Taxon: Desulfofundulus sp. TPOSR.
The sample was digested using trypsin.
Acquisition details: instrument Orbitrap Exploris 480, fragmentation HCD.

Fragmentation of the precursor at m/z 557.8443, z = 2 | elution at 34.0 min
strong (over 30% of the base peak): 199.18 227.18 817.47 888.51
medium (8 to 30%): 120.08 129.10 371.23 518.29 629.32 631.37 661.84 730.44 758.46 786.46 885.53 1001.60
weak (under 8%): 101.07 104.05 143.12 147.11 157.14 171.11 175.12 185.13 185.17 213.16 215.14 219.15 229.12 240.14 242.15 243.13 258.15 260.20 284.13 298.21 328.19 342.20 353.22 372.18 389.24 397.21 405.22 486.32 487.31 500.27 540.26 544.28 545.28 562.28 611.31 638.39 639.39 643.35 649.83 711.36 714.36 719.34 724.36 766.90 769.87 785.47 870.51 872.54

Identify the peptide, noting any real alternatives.
ILASVLEEIK
Est. probability: 99%

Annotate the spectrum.
y1 at 147.11, y2 at 260.20, y3 at 389.24, y4 at 518.29, y5 at 631.37, y6 at 730.44, y7 at 817.47, y8 at 888.51, y9 at 1001.60, b2 at 227.18, b3 at 298.21, y1-18 at 129.10, y3-18 at 371.23, y4-18 at 500.27, y8-18 at 870.51, a2 at 199.18, internal LA-28 at 157.14, internal LA at 185.13, internal VL-28 at 185.17, internal VL at 213.16, internal LE-28 at 215.14, internal ASV-18 at 240.14, internal LE at 243.13, internal ASV at 258.15, internal LEE at 372.18

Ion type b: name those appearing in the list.
b2 and b3.